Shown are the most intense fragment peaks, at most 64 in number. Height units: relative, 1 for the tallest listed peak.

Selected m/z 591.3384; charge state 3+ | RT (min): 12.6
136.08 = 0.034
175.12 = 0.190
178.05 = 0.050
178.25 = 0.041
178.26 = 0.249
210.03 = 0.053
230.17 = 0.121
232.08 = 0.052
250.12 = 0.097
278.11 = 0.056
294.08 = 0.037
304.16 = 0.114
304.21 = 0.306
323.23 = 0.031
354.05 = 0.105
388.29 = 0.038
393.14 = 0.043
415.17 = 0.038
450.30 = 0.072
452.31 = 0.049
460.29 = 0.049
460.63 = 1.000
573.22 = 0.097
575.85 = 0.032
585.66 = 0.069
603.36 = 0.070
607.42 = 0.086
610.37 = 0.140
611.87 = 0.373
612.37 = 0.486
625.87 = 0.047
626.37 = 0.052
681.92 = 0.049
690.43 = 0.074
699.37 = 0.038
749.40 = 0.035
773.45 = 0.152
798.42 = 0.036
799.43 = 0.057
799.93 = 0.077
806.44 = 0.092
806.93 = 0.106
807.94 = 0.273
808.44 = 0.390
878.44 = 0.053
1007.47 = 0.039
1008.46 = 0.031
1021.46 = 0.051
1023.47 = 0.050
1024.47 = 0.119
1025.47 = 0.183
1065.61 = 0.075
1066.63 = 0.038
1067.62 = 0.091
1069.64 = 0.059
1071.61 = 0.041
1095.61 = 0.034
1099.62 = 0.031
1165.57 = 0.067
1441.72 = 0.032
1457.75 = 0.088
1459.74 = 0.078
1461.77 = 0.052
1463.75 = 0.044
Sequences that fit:
#1 NYDPQK(tmtpro)DK(tmtpro)R (90%)
Mass error: +3.4 ppm; Bonds covered: 4 of 8; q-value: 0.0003
Matched peaks:
- Y immonium, 136.08
- y1, 175.12
- a2, 250.12
- b2, 278.11
- y2(2+), 304.21
- b3, 393.14
- y6(3+), 460.63
- precursor-17(3+), 585.66
- y2, 607.42
- y6-17(2+), 681.92
- y6(2+), 690.43
- b7, 1165.57

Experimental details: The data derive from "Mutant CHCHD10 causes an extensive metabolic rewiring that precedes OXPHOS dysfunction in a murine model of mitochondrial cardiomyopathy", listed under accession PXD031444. Sample from Mus musculus. Digestion of the proteins employed trypsin. Fragmentation by HCD; spectra measured on Orbitrap Fusion Lumos.